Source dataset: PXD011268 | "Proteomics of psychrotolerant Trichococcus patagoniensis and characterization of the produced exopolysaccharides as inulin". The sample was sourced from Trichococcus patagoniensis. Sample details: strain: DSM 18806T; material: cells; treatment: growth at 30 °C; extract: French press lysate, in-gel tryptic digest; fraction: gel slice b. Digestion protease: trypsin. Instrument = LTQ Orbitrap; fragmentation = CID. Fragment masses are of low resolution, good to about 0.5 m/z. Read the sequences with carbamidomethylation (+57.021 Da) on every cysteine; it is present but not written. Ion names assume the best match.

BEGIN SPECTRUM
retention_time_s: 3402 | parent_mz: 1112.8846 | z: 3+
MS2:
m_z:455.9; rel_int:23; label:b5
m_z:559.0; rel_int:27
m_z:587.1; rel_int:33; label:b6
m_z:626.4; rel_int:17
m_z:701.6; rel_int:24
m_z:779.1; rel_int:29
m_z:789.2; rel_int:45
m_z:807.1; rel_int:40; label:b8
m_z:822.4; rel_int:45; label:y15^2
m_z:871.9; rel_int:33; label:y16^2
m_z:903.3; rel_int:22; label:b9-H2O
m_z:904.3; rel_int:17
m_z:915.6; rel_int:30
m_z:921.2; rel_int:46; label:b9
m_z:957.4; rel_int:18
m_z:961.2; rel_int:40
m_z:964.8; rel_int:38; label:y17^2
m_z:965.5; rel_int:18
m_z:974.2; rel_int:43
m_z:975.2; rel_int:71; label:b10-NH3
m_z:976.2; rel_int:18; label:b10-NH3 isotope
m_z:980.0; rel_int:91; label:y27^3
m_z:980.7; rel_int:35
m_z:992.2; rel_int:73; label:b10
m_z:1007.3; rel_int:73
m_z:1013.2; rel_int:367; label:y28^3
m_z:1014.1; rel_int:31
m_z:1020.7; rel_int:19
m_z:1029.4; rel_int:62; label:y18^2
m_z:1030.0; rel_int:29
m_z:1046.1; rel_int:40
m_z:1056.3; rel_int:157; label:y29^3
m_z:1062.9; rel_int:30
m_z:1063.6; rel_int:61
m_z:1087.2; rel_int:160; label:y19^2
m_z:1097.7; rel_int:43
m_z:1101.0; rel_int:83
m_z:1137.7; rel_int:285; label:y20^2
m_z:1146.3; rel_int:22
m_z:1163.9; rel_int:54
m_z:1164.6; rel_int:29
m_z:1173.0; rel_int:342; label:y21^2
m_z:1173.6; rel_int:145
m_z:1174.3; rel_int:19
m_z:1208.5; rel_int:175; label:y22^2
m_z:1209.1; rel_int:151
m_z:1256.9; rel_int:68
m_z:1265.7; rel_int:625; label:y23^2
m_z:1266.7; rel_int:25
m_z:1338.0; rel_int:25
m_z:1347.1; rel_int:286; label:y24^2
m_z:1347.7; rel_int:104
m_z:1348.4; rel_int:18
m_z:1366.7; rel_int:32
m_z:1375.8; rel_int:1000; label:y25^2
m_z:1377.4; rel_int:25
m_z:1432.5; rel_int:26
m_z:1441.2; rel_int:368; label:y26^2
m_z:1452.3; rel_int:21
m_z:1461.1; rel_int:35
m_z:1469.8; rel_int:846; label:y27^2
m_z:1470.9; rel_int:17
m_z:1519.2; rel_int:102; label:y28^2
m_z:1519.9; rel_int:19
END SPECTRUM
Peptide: GLEVGMGYNAATDEWVNMIEAGIVDPTKVTR
Estimated confidence: confident
Formula: C145H230N38O48S2 | Calculated monoisotopic mass: 3335.6166 Da | Intensity explained: 77% | Backbone bonds with an ion: 15 of 30 | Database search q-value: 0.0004 | Protein: Chaperonin GroEL (groEL, A0A2T5I8C0) | Position in protein: 468-498 | Order taken from the database: G1-L2, N17-R31